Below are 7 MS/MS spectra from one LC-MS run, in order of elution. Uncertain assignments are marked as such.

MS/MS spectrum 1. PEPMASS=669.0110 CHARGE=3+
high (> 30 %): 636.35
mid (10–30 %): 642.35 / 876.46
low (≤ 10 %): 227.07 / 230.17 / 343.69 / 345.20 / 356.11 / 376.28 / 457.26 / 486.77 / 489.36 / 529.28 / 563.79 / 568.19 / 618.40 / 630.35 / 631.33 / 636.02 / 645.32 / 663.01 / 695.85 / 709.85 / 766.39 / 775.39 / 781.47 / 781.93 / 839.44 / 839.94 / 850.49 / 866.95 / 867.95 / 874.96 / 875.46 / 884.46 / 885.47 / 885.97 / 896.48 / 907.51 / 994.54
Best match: [TMT6plex]-DANRLNSGS[Phospho]YELK[TMT6plex] 95%
Modified residues: a TMT 6/10/11-plex tag on the N-terminus, phosphorylation on S9 and a TMT 6/10/11-plex tag on K13
Fragment assignments: 230.17 tag ion | 343.69 b(4)²⁺ | 345.20 b(1) | 376.28 y(1) | 457.26 b(6)²⁺ | 489.36 y(2) | 529.28 b(8)²⁺ | 563.79 b(9)-H3PO4²⁺ | 618.40 y(3) | 636.35 precursor-H3PO4³⁺ | 645.32 b(10)-H3PO4²⁺ | 663.01 precursor-H2O³⁺ | 709.85 b(11)-H3PO4²⁺ | 766.39 b(12)-H3PO4²⁺ | 781.47 y(4) | 781.93 y(12)-H3PO4²⁺ | 850.49 y(5)-H3PO4 | 896.48 b(6)-NH3 | 907.51 y(6)-H3PO4 | 994.54 y(7)-H3PO4

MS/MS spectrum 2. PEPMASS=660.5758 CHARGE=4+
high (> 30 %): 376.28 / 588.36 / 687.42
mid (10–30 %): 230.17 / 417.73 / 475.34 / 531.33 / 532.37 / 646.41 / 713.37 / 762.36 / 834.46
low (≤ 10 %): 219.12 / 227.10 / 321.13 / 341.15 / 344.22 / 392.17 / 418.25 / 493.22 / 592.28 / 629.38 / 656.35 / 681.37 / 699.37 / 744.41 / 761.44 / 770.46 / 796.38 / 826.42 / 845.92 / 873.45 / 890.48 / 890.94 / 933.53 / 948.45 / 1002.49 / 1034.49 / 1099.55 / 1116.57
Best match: [TMT6plex]-STIGVM[Oxidation]VTAS[Phospho]HNPEEDNGVK[TMT6plex] 70%; else [TMT6plex]-STIGVM[Oxidation]VT[Phospho]ASHNPEEDNGVK[TMT6plex] 25%
The site of the modification is ambiguous.
Fragment assignments (top candidate): 227.10 PE internal | 230.17 tag ion | 341.15 NPE internal | 376.28 y(1) | 418.25 b(2) | 475.34 y(2) | 531.33 b(3) | 532.37 y(3) | 588.36 b(4) | 629.38 y(4)-NH3 | 646.41 y(4) | 656.35 b(11)-H3PO4²⁺ | 687.42 b(5) | 713.37 b(12)-H3PO4²⁺ | 744.41 y(5)-NH3 | 761.44 y(5) | 762.36 b(12)²⁺ | 770.46 b(6)-CH4SO | 826.42 b(14)-H3PO4²⁺ | 834.46 b(6) | 873.45 y(6)-NH3 | 890.48 y(6) | 890.94 b(15)-H3PO4²⁺ | 933.53 b(7) | 948.45 b(16)-H3PO4²⁺ | 1002.49 y(7)-NH3 | 1099.55 y(8)-NH3 | 1116.57 y(8)

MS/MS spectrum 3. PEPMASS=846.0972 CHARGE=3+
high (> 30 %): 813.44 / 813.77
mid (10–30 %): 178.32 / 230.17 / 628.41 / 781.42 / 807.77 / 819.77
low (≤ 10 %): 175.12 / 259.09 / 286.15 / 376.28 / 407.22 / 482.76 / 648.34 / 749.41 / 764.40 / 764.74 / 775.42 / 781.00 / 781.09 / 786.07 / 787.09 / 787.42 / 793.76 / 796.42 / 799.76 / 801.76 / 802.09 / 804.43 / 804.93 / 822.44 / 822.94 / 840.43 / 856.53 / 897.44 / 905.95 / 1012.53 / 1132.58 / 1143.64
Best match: [TMT6plex]-GSRPADERQS[Phospho]ASELDLVLQR 90%
Modified residues: a TMT 6/10/11-plex tag on the N-terminus and phosphorylation on S10
Fragment assignments: 175.12 y(1) | 230.17 tag ion | 286.15 y(2)-NH3 | 407.22 b(6)²⁺ | 628.41 y(5) | 648.34 b(10)-H3PO4²⁺ | 796.42 b(6)-NH3 | 813.44 b(6) | 840.43 precursor-NH3³⁺ | 856.53 y(7) | 905.95 b(15)-H3PO4²⁺ | 1143.64 y(10)

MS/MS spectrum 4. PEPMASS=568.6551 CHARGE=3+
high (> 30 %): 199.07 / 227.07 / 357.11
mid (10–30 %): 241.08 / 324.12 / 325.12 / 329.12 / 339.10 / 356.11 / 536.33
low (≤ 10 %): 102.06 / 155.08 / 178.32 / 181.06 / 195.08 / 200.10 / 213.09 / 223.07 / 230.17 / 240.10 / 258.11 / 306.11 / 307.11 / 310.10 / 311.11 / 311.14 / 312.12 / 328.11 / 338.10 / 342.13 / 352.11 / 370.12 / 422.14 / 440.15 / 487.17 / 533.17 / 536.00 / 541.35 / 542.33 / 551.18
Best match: [TMT6plex]-DLRTY[Phospho]LASVK[TMT6plex] 45%; else [TMT6plex]-DLRTYLAS[Phospho]VK[TMT6plex] 10%
The site of the modification is ambiguous.
Fragment assignments (top candidate): 230.17 tag ion | 536.00 precursor-H3PO4³⁺

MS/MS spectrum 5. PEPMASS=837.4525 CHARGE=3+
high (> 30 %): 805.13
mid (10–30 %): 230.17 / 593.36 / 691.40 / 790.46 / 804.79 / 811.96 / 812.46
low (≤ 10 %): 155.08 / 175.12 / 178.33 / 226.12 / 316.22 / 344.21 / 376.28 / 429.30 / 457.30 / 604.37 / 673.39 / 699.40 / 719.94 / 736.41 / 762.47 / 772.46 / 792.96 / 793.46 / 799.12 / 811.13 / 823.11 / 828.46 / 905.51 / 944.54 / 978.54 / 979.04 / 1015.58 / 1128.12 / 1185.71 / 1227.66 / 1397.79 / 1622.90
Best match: [TMT6plex]-NLFSVPGAPDK[TMT6plex]PTVSS[Phospho]VTR 35%; else [TMT6plex]-NLFSVPGAPDK[TMT6plex]PTVS[Phospho]SVTR 35%; else [TMT6plex]-NLFSVPGAPDK[TMT6plex]PT[Phospho]VSSVTR 15%; else [TMT6plex]-NLFSVPGAPDK[TMT6plex]PTVSSVT[Phospho]R 15%
The site of the modification is ambiguous.
Fragment assignments (top candidate): 155.08 PG internal | 175.12 y(1) | 226.12 PGA internal | 230.17 tag ion | 316.22 a(1) | 344.21 b(1) | 429.30 a(2) | 457.30 b(2) | 593.36 y(9)-H3PO4²⁺ | 604.37 b(3) | 673.39 b(4)-H2O | 691.40 b(4) | 699.40 y(11)-H3PO4²⁺ | 762.47 a(5) | 772.46 b(5)-H2O | 790.46 b(5) | 792.96 b(11)²⁺ | 793.46 b(11)²⁺ 13C | 804.79 precursor-H3PO4³⁺ | 811.96 y(14)-H3PO4²⁺ | 812.46 y(14)-H3PO4²⁺ 13C | 828.46 y(8)-H3PO4 | 944.54 b(7) | 978.54 y(17)-H3PO4²⁺ | 979.04 y(17)-H3PO4²⁺ 13C | 1015.58 b(8) | 1185.71 y(9)-H3PO4 | 1227.66 b(10) | 1397.79 y(11)-H3PO4 | 1622.90 y(14)-H3PO4

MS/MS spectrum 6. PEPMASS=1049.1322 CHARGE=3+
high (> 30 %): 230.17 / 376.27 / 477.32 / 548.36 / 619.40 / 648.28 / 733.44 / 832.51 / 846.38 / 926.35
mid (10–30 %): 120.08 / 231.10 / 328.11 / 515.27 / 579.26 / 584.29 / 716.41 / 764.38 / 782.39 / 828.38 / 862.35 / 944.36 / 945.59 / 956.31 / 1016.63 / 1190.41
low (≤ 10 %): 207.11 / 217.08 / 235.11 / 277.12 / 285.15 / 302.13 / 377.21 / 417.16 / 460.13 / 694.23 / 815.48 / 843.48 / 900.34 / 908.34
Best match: [TMT6plex]-M[Oxidation]SDS[Phospho]PTPC[Methylthio]SGSSFEDTEALVNAATK[TMT6plex] 98%
Modified residues: a TMT 6/10/11-plex tag on the N-terminus, oxidation on M1, phosphorylation on S4, methylthio (MMTS) blocking on C8 and a TMT 6/10/11-plex tag on K25
Fragment assignments: 120.08 Imm-F | 207.11 SF-CO internal | 217.08 DT internal | 230.17 tag ion | 231.10 TE internal | 235.11 SF internal | 277.12 FE internal | 285.15 VNA internal | 302.13 TEA internal | 376.27 y(1) | 377.21 b(1) | 417.16 DTEA internal | 477.32 y(2) | 515.27 b(3)-CH4SO | 548.36 y(3) | 579.26 b(3) | 619.40 y(4) | 648.28 b(4)-H3PO4 | 716.41 y(5)-NH3 | 733.44 y(5) | 815.48 y(6)-NH3 | 832.51 y(6) | 846.38 b(6)-H3PO4 | 926.35 b(6)-H2O | 944.36 b(6) | 945.59 y(7) | 1016.63 y(8) | 1190.41 b(8)

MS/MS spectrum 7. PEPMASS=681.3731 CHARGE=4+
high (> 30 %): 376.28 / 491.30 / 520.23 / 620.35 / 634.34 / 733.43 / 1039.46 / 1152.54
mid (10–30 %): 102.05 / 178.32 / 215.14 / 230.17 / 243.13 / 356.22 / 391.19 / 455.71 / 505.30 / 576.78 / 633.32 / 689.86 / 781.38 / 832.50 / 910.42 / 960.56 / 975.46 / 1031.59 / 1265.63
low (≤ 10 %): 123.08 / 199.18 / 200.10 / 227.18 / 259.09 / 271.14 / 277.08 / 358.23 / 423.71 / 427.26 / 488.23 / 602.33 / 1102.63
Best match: [TMT6plex]-QFEM[Oxidation]EELILELAAQVLEDK[TMT6plex] 99%
Modified residues: a TMT 6/10/11-plex tag on the N-terminus, oxidation on M4 and a TMT 6/10/11-plex tag on K19
Fragment assignments: 102.05 Imm-E | 199.18 LI-CO internal | 200.10 AQ internal | 215.14 EL-CO internal | 227.18 LI internal | 230.17 tag ion | 243.13 EL internal | 259.09 EE internal | 271.14 AAQ internal | 277.08 EM[Oxidation] internal | 356.22 ELI internal | 358.23 b(1) | 376.28 y(1) | 427.26 LELA internal | 491.30 y(2) | 505.30 b(2) | 602.33 y(3)-H2O | 620.35 y(3) | 634.34 b(3) | 733.43 y(4) | 781.38 b(4) | 832.50 y(5) | 910.42 b(5) | 960.56 y(6) | 975.46 b(6)-CH4SO | 1031.59 y(7) | 1039.46 b(6) | 1102.63 y(8) | 1152.54 b(7) | 1265.63 b(8)

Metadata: Sample organism: Mus musculus. Conditions of this sample: strain: C57BL/6J; material: quadriceps muscle; extract: TiO2 phosphopeptide enrichment (acetyl-lysine flow-through); sex: male; mixed groups: young, aged, aged + Corylin, pooled reference. The proteins were cleaved with trypsin. MS used: Orbitrap Fusion Lumos.